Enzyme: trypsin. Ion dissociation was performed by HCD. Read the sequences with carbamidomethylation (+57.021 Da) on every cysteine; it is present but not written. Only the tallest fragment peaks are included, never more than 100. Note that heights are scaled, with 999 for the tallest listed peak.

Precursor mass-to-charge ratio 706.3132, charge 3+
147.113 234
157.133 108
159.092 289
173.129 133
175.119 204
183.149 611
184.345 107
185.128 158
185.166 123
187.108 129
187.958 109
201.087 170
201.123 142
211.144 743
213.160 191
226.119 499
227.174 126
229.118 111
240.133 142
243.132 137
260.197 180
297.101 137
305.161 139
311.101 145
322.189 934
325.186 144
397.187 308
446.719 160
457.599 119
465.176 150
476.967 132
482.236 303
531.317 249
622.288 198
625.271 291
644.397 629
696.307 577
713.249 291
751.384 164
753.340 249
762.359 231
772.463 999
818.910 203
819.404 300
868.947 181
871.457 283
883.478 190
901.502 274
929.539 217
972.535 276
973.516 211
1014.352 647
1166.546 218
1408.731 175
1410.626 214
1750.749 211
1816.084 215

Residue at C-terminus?
That is lysine (K).

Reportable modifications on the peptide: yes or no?
Yes. Modification(s): oxidation on M1.

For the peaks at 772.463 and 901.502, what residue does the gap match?
Gap of 129.039 observed, consistent with residue mass 129.043 for glutamate (E).

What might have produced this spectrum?
M(+15.99)GSEEYWDMAEGALAEALK (high, 95%)

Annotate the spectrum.
y1+ 147.11
imm. W 159.09
y2+ 260.20
YWD internal 465.18
y5+ 531.32
y6+ 644.40
b6+ 713.25
y8+ 772.46
y9-H2O+ 883.48
y9+ 901.50
y10+ 972.54
b8+ 1014.35